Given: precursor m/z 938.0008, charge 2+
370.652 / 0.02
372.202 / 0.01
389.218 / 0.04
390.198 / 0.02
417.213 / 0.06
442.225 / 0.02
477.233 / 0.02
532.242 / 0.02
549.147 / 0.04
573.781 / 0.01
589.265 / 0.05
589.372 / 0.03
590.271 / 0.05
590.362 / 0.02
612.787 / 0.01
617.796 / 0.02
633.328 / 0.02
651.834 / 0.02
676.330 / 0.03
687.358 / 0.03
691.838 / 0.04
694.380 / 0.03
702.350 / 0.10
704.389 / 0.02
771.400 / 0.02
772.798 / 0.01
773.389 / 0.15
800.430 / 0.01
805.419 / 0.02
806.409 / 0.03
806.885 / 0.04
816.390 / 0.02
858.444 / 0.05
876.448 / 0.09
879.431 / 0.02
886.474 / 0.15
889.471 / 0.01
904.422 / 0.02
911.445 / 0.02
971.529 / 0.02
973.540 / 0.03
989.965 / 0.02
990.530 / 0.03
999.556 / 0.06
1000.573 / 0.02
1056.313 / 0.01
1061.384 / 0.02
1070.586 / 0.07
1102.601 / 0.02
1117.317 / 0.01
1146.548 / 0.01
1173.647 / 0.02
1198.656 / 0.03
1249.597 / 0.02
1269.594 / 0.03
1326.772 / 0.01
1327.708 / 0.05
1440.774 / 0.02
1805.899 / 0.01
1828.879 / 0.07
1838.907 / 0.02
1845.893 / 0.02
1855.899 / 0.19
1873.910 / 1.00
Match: SLSFLEQAIIALGDQNR
Confidence in the match: near certain
Formula: C82H135N23O27 | Calculated monoisotopic mass: 1873.9898 Da | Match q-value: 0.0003 | Protein: Kinesin-like protein KIF9 (Kif9, Q9WV04) | Species: Mus musculus | Neutral mass: 1873.987 Da
Annotation: 417.213 (y3) | 442.225 (LEQA internal) | 477.233 (SFLE internal) | 532.242 (y4) | 589.265 (y5) | 702.350 (y6) | 773.389 (y7) | 805.419 (b7) | 858.444 (b8-H2O) | 876.448 (b8) | 886.474 (y8) | 971.529 (b9-H2O) | 999.556 (y9) | 1070.586 (y10) | 1102.601 (b10) | 1173.647 (b11) | 1198.656 (y11) | 1327.708 (y12) | 1440.774 (y13)

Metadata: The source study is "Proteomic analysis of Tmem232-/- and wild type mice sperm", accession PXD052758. This sample is of Mus musculus origin. Cleaved with trypsin. Source instrument: timsTOF Pro. Note that fragments of known charge are reported as if singly charged.